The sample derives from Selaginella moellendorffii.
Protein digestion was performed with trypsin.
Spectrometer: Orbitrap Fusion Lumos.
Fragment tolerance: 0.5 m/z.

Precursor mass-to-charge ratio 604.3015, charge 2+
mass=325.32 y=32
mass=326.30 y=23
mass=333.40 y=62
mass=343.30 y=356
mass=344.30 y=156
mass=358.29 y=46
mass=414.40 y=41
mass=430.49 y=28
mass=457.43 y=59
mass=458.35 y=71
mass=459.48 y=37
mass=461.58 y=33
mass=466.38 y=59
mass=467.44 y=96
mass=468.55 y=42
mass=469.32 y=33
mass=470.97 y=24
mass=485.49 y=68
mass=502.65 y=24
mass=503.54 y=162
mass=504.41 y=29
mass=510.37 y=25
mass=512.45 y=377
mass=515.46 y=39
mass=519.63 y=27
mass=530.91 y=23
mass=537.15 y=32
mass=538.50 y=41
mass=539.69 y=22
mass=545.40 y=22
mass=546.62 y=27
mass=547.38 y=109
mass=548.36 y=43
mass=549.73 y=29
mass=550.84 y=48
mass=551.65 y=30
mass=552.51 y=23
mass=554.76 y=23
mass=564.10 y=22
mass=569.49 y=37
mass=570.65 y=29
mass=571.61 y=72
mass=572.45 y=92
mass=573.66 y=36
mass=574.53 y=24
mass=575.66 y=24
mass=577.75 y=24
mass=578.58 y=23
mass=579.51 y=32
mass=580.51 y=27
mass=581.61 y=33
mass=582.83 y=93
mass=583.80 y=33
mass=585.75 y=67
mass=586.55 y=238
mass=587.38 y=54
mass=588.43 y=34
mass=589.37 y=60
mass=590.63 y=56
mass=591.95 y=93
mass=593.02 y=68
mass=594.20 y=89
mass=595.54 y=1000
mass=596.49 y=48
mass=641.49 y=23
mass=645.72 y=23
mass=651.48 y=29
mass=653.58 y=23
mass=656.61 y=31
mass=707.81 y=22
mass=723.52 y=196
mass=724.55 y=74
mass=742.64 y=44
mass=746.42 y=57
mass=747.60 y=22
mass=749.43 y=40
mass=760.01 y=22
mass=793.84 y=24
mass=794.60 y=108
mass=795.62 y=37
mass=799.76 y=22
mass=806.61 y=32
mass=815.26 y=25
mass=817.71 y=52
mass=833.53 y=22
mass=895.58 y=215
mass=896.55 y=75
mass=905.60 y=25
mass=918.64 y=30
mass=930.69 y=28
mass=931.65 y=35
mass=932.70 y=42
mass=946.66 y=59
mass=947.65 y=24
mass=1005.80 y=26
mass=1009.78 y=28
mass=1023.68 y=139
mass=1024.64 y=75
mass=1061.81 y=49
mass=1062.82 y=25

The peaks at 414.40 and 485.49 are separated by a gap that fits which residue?
They sit 71.09 apart, and that matches alanine (A) (residue mass 71.04).

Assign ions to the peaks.
414.40 b4; 466.38 y4; 467.44 b5-H2O; 468.55 b5-H2O iso1; 485.49 b5; 503.54 y9-H2O(2+); 512.45 y9(2+); 723.52 y6; 742.64 b7; 794.60 y7; 795.62 y7 iso1; 895.58 y8; 896.55 y8 iso1; 946.66 b9; 947.65 b9 iso1; 1023.68 y9; 1024.64 y9 iso1

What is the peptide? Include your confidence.
AIQTAQEGFDK (99%)

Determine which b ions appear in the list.
b4, b5, b7 and b9.

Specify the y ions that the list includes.
y4, y6, y7, y8 and y9.

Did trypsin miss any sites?
No site was missed.